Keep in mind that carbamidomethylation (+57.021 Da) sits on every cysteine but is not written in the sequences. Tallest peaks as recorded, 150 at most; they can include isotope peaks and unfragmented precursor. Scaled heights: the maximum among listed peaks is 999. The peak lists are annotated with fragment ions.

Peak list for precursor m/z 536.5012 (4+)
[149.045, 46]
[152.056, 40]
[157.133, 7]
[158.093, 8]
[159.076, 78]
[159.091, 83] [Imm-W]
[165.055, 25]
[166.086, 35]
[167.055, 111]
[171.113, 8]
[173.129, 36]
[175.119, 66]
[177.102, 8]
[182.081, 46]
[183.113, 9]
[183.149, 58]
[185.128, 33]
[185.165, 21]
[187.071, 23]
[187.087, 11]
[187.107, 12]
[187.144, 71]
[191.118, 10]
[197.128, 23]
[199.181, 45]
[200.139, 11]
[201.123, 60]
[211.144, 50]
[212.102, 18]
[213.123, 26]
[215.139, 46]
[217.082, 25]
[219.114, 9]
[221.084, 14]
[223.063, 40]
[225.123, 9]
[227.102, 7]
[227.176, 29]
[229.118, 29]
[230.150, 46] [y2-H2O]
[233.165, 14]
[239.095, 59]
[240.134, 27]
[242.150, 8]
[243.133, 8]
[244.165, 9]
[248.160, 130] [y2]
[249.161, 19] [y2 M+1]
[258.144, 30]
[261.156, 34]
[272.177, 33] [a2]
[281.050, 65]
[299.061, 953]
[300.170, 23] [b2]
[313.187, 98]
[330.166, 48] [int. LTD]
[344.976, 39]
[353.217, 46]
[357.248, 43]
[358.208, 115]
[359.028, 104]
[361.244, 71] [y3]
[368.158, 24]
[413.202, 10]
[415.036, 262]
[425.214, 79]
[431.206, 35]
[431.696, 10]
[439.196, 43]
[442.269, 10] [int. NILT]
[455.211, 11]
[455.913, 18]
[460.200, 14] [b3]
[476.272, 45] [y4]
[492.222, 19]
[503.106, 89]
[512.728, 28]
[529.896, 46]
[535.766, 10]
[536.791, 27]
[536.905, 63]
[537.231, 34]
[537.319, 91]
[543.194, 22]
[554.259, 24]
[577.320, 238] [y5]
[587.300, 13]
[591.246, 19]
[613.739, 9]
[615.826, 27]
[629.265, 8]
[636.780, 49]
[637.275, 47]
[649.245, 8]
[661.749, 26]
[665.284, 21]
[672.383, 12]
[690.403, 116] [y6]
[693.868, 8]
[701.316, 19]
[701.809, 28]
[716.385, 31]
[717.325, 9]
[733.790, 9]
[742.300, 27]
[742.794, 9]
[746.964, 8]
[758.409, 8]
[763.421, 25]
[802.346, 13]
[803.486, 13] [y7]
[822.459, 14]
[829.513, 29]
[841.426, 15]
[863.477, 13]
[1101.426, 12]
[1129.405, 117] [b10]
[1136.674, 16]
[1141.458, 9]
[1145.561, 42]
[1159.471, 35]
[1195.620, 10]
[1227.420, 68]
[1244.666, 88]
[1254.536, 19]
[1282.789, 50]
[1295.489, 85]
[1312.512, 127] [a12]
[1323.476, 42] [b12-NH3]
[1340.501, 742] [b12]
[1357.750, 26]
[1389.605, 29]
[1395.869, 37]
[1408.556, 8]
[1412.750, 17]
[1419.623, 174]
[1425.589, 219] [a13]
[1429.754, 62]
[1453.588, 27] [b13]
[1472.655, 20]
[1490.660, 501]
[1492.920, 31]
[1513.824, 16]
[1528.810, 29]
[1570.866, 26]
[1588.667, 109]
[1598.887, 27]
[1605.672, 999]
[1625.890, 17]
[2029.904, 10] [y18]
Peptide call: IWCFGPDGTGPNILTDITK plus a calcium ion in place of two protons (+37.947 Da), site not determined
Posterior probability: 40%

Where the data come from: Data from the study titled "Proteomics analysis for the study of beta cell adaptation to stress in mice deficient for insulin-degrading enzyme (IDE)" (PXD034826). The material is from Mus musculus. Conditions of this sample: strain: NOD; material: pancreatic islets. The proteins had been digested by trypsin. The spectra were recorded on timsTOF. Charge deconvolution was applied to those fragments whose charge was readable.